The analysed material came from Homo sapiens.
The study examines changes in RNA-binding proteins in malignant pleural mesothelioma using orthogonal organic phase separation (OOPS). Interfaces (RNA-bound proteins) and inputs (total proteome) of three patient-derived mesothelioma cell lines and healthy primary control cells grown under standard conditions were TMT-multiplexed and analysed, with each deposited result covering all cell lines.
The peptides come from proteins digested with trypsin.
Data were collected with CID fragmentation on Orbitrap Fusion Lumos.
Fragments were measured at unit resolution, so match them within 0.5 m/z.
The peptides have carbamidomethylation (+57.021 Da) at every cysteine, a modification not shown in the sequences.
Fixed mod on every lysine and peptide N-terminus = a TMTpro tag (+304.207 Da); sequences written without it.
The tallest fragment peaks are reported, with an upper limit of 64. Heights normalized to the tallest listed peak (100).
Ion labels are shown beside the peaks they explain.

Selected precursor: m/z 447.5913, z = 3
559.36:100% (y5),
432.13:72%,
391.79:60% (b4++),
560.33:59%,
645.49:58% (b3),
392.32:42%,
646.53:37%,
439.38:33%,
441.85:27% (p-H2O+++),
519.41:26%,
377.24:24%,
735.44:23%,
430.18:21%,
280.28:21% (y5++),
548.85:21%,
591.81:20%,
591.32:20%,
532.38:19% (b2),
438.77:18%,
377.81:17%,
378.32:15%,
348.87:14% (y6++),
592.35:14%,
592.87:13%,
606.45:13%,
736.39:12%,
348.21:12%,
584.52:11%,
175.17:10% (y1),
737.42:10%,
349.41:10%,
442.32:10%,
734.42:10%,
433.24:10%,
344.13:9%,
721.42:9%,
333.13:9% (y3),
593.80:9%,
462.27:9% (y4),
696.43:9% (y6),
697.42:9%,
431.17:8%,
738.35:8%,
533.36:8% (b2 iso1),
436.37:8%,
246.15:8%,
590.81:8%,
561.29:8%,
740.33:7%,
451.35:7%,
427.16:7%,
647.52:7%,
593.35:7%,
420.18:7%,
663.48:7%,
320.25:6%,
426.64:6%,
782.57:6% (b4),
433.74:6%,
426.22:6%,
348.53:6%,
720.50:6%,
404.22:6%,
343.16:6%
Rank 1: QVLHPEASR - 0.99
Calculated monoisotopic mass: 1339.7533 Da; Mass error: -0.9 ppm; Share of listed intensity explained: 32%; Backbone bonds with an ion: 6 of 8; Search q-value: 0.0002; Source protein: Epithelial splicing regulatory protein 2 (ESRP2, Q9H6T0); Position in protein: 138-146; Protein's organism: Homo sapiens; Residues the ladder does not order: Q1-V2, A7-S8